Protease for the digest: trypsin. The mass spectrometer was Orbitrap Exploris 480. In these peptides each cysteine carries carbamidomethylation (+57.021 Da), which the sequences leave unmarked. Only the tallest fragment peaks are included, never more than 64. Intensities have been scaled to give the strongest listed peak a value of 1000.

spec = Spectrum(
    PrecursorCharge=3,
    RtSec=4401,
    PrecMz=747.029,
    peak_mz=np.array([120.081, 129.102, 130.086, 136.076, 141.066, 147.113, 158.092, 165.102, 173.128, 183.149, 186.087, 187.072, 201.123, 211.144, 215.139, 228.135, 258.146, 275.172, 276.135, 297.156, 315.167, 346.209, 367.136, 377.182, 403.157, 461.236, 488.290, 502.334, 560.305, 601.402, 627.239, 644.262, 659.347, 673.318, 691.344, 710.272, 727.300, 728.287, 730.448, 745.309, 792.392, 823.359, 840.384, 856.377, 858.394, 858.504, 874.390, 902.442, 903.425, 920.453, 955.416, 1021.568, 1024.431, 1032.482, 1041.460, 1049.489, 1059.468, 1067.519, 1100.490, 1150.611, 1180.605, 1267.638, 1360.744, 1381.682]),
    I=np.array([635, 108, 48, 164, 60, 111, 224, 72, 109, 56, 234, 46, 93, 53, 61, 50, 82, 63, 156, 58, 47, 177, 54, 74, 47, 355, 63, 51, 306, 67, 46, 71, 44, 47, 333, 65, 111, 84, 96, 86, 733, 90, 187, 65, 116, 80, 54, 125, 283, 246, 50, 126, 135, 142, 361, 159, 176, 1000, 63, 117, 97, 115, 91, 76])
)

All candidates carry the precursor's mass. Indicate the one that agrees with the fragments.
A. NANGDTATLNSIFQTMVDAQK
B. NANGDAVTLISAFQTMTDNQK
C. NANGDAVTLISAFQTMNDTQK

A, that is, NANGDTATLNSIFQTMVDAQK. Totals of matched b and y ions: 17 for A, 3 for B and 3 for C.

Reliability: 99%
Peaks accounted for:
immonium F	120.081
y1-H2O	129.102
y1-NH3	130.086
y1	147.113
a2	158.092
internal-SI-CO	173.128
b2	186.087
internal-DA	187.072
internal-SI	201.123
internal-TL	215.139
internal-LN	228.135
y2-NH3	258.146
y2	275.172
internal-FQ	276.135
internal-LNS-H2O	297.156
internal-LNS	315.167
y3	346.209
internal-FQT	377.182
y4	461.236
y5	560.305
b7-NH3	627.239
b7	644.262
y6	691.344
b8-H2O	727.300
b8-NH3	728.287
b8	745.309
y7	792.392
b9-H2O	840.384
b9	858.394
y8-H2O	902.442
y8-NH3	903.425
y8	920.453
b10-NH3	955.416
b11-H2O	1041.460
b11	1059.468
y9	1067.519
y10	1180.605
y11	1267.638
y12	1381.682